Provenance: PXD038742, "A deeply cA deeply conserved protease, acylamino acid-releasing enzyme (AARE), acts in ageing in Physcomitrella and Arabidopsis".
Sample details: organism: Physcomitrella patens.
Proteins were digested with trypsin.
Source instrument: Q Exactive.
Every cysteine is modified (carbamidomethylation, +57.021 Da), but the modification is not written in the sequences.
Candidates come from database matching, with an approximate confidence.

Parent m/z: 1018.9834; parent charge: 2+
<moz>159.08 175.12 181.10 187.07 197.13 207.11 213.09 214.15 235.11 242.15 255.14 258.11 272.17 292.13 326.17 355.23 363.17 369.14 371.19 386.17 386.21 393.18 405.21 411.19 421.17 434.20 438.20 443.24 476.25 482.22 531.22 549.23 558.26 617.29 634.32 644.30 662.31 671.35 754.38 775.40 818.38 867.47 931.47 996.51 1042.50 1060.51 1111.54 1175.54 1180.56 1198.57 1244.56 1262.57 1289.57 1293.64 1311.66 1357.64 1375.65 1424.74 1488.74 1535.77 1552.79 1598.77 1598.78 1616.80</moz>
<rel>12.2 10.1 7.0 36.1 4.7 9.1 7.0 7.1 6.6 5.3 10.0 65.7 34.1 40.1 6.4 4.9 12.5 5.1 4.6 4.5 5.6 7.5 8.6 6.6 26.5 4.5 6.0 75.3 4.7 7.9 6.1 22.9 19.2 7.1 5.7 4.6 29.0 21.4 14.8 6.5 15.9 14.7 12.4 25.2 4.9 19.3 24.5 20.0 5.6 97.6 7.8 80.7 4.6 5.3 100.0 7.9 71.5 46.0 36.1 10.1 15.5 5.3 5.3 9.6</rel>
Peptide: DAAYQIISDELM[Oxidation]LDGNPR 0.99
PTMs: oxidation on M12
Elemental formula: C86H137N23O32S
Monoisotopic mass: 2035.9521 Da
Precursor error: +0.1 ppm
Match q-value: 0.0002
Protein: Glutamate decarboxylase (LOC112294445, A0A2K1J524)
Observed mass: 2035.952 Da
Residues whose order the peaks leave open: D1-A2
Identified fragments: 175.12 (y1) | 272.17 (y2) | 386.21 (y3) | 443.24 (y4) | 558.26 (y5) | 671.35 (y6) | 818.38 (y7) | 931.47 (y8) | 1060.51 (y9) | 1175.54 (y10) | 1262.57 (y11) | 1375.65 (y12) | 1488.74 (y13) | 1616.80 (y14) | 187.07 (b2) | 258.11 (b3) | 421.17 (b4) | 549.23 (b5) | 662.31 (b6) | 775.40 (b7) | 255.14 (y2-NH3) | 754.38 (y7-CH4SO) | 867.47 (y8-CH4SO) | 996.51 (y9-CH4SO) | 1042.50 (y9-H2O) | 1111.54 (y10-CH4SO) | 1198.57 (y11-CH4SO) | 1244.56 (y11-H2O) | 1311.66 (y12-CH4SO) | 1357.64 (y12-H2O) | 1424.74 (y13-CH4SO) | 1552.79 (y14-CH4SO) | 1598.78 (y14-H2O) | 531.22 (b5-H2O) | 644.30 (b6-H2O) | 159.08 (a2) | 393.18 (a4) | 634.32 (a6) | 207.11 (internal AY-CO) | 214.15 (internal QI-CO) | 235.11 (internal AY) | 242.15 (internal QI) | 292.13 (internal YQ) | 355.23 (internal QII) | 363.17 (internal AYQ) | 405.21 (internal YQI) | 434.20 (internal AAYQ) | 476.25 (internal AYQI)